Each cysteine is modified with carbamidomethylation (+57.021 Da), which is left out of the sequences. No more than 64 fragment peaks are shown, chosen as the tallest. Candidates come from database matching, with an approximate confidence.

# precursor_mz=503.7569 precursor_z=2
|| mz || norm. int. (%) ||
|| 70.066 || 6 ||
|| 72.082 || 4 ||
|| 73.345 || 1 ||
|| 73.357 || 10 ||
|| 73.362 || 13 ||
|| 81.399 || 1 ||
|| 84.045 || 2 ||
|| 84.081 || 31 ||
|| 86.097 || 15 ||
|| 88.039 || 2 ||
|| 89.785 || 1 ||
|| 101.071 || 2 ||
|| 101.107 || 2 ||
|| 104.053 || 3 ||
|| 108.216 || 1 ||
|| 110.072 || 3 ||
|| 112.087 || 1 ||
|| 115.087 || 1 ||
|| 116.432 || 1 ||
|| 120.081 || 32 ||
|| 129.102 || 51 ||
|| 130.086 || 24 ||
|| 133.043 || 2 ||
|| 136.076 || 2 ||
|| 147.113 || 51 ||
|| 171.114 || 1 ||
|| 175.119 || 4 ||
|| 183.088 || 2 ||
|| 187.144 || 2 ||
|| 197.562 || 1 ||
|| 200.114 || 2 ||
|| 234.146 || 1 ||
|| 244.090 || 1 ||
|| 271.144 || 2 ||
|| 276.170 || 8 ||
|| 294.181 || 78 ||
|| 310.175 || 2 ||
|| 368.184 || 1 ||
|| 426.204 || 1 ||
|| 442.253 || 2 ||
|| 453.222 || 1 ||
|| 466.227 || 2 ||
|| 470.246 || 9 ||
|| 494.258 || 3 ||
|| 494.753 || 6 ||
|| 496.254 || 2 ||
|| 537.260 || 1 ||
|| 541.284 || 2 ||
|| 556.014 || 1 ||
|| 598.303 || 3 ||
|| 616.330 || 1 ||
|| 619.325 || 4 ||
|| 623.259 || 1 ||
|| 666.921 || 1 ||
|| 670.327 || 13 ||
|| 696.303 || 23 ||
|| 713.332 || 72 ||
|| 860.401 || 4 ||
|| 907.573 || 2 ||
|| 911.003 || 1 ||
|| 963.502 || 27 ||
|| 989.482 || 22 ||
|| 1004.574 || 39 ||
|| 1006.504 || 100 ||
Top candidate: [Carbamyl]-RGNVAGDFK (moderate, 75%)
Peaks accounted for: 147.113: y1; 294.181: y2; 466.227: y4; 200.114: b1; 470.246: b4; 541.284: b5; 271.144: b5(2+); 598.303: b6; 713.332: b7; 860.401: b8; 129.102: y1-18; 130.086: y1-17; 276.170: y2-18; 453.222: b4-17; 696.303: b7-17; 442.253: a4; 494.753: p-18(2+); 1006.504: p; 171.114: internal-VA; 244.090: internal-AGD; 72.082: immonium V; 84.081: immonium K-17; 88.039: immonium D; 101.107: immonium K; 112.087: immonium R-17; 120.081: immonium F

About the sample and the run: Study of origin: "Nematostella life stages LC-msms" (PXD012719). Sample species: Nematostella vectensis. enzyme=trypsin. Acquisition was done on Q Exactive. Multiply charged fragments may be listed at their singly charged m/z, since the data were charge-deconvoluted.